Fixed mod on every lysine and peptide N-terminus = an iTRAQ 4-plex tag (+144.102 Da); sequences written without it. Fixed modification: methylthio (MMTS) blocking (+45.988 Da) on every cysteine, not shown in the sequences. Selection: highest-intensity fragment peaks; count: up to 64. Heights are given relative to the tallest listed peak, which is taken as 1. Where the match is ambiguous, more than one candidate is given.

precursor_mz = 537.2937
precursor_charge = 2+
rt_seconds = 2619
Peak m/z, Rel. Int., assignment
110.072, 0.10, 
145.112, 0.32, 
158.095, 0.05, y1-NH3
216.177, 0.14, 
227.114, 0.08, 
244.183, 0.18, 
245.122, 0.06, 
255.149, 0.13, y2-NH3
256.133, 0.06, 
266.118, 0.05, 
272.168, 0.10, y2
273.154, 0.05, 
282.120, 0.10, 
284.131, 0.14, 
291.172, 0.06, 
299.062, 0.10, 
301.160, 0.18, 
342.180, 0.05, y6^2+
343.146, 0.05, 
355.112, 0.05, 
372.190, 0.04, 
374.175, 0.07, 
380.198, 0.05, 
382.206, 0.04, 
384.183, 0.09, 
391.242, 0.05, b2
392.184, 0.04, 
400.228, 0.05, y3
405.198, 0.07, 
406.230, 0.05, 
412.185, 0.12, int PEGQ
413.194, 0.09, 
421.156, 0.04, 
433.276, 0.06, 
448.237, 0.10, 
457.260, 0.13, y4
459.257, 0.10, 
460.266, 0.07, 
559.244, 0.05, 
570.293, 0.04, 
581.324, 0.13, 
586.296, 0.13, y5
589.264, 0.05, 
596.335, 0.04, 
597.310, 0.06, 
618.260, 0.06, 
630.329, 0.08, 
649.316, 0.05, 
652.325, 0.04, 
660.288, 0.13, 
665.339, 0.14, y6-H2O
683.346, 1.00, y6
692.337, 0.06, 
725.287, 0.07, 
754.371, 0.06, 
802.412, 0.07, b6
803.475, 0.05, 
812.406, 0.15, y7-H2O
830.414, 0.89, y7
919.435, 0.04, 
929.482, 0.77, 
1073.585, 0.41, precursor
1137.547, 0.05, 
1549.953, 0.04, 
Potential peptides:
1) VFPEGQPR | 0.99
Mods: only the fixed ones; Molecular formula: C46[13C]3H76N13[15N]O13; Monoisotopic mass: 1072.5787 Da; Precursor mass error: -5.5 ppm; Intensity explained: 44%; Bonds covered: 6 of 7; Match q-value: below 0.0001

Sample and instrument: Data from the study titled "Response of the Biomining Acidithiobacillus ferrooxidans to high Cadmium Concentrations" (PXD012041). The sample under study is from Acidithiobacillus ferrooxidans ATCC 53993. Recorded for this sample: strain: ATCC 53993; material: cells; itraq mix: control (114), adapted to 100 mM CdSO4 (115), 60 min shock in 75 mM CdSO4 (116). Proteins were cut into peptides with trypsin. The instrument in this experiment was TripleTOF 5600.